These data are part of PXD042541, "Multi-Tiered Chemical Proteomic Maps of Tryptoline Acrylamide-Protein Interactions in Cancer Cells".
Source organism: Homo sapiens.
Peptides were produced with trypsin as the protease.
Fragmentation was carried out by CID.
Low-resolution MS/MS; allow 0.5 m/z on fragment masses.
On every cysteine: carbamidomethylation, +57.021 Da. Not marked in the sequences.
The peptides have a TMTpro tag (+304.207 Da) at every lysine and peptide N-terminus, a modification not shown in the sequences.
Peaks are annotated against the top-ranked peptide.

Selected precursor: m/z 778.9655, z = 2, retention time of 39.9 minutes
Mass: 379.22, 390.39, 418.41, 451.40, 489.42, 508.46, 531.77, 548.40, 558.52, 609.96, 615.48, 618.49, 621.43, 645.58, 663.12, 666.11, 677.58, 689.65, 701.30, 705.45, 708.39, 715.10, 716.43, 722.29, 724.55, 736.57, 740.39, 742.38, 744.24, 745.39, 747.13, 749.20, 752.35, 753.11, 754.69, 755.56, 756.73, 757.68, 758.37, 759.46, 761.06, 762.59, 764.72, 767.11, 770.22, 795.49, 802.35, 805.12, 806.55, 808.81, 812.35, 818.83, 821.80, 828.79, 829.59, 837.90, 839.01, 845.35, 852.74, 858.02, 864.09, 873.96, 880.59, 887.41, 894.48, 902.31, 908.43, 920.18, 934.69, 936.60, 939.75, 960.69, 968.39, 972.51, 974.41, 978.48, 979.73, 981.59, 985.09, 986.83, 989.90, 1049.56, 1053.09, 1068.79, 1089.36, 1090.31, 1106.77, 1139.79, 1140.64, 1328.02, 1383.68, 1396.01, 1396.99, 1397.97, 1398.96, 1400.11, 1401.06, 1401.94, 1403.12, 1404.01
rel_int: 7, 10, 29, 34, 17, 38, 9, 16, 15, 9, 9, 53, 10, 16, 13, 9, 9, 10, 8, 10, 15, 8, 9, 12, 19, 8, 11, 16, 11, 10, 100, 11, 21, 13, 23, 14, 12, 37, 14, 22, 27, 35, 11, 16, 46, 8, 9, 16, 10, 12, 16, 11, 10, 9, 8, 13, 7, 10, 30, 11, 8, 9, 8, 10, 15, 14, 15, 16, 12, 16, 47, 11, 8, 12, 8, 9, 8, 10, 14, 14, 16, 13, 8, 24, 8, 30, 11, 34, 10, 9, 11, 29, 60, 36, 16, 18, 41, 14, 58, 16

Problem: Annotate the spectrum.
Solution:
- a1, 390.39
- b1, 418.41
- y1, 451.40
- b2, 489.42
- y2, 508.46
- b3, 618.49
- y3, 621.43
- a4, 677.58
- b4, 705.45
- b5, 762.59
- parent-H2O 2+, 770.22
- y5, 795.49
- y6, 852.74
- b7, 936.60
- y7, 939.75
- y8, 1068.79
- b9, 1106.77
- y9, 1139.79
- y9 13C, 1140.64

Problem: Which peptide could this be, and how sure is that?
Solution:
- LAESGSSLGK, secure

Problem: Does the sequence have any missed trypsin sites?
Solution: No missed sites.

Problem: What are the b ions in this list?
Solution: b1, b2, b3, b4, b5, b7 and b9.

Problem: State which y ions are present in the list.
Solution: y1, y2, y3, y5, y6, y7, y8 and y9.